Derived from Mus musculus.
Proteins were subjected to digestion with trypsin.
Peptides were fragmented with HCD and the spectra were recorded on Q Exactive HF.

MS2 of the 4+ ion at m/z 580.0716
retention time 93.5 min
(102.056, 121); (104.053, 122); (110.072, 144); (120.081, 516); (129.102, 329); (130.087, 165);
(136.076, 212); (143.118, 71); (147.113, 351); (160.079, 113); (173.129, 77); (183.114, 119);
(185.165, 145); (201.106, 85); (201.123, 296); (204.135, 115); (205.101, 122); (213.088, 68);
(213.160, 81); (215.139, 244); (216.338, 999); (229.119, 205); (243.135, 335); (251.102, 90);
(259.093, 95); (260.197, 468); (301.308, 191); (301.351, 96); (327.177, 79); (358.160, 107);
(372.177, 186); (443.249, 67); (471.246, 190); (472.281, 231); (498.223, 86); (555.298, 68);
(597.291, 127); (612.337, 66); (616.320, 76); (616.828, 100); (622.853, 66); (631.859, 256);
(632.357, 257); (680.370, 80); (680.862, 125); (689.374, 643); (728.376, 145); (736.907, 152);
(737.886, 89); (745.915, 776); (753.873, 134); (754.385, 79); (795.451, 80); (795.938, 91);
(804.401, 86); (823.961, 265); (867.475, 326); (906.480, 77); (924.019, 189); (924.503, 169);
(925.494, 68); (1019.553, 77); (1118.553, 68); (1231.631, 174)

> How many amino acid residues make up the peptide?
It contains 20 residues.

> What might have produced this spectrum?
IEEVLSGVLDTELRYKPDLK (prob. 99%)

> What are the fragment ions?
102.056 immonium E; 129.102 y_1-H2O; 130.087 y_1-NH3; 136.076 immonium Y; 147.113 y_1; 173.129 LS-CO internal; 183.114 LS-H2O internal; 185.165 VL-CO internal; 201.123 LS internal; 213.088 PD internal; 213.160 VL internal; 215.139 a_2; 229.119 EV internal; 243.135 b_2; 259.093 EE internal; 260.197 y_2; 358.160 EEV internal; 372.177 b_3; 443.249 a_4; 471.246 b_4; 472.281 y_4; 622.853 y_10-H2O²⁺; 631.859 y_10²⁺; 632.357 y_10²⁺ 13C; 680.370 y_11-H2O²⁺; 680.862 y_11-NH3²⁺; 689.374 y_11²⁺; 736.907 y_12-H2O²⁺; 745.915 y_12²⁺; 795.451 y_13²⁺; 823.961 y_14²⁺; 867.475 y_15²⁺; 924.019 y_16²⁺

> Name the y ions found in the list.
y1, y2, y4, y10, y11, y12, y13, y14, y15 and y16.